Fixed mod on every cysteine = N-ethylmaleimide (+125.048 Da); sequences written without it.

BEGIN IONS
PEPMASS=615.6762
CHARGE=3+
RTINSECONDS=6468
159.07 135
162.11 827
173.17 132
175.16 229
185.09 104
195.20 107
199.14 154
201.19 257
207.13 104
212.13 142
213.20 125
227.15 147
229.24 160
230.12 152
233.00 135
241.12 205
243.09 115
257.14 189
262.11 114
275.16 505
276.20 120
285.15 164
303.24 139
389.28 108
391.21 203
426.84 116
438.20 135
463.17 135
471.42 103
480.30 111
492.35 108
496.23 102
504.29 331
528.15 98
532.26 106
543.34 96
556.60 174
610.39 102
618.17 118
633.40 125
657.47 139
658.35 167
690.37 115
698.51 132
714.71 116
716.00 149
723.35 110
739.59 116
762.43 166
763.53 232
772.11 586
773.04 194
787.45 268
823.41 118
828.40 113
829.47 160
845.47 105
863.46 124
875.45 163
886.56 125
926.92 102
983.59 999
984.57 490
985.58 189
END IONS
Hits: {"(+42.01)-FLNDTTKPVGLLLSER": 0.85}
Formula: C83H137N21O26
Monoisotopic mass: 1844.0044 Da
Error: +1.3 ppm
Explained intensity: 48%
Bonds covered: 10 of 15
Precursor neutral mass: 1844.007 Da
Peak annotations: 175.16: y1, 391.21: y3, 504.29: y4, 787.45: y7, 886.56: y8, 983.59: y9, 492.35: y9^2, 556.60: y10^2, 657.47: y12^2, 772.11: y14^2, 828.40: y15^2, 303.24: b2, 532.26: b4, 480.30: b8^2, 285.15: b2-18, 162.11: a1, 275.16: a2, 389.28: a3, 984.57: y9 isotope

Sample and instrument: The study's record names Homo sapiens and Mus musculus. In situ TCA precipitation, lysis with NEM thiol blocking, acetone re-precipitation, in-gel trypsin digestion; C18 nanoLC 130-min gradient, Orbitrap Fusion Lumos with FAIMS (-40/-55/-70 V), DDA with HCD and ion-trap MS2. Conditions of this sample: extract: in-gel tryptic digest. Cleavage enzyme: trypsin. The peptide ions were fragmented by HCD; the mass spectrometer was Orbitrap Fusion Lumos. Low-resolution MS/MS; allow 0.5 m/z on fragment masses.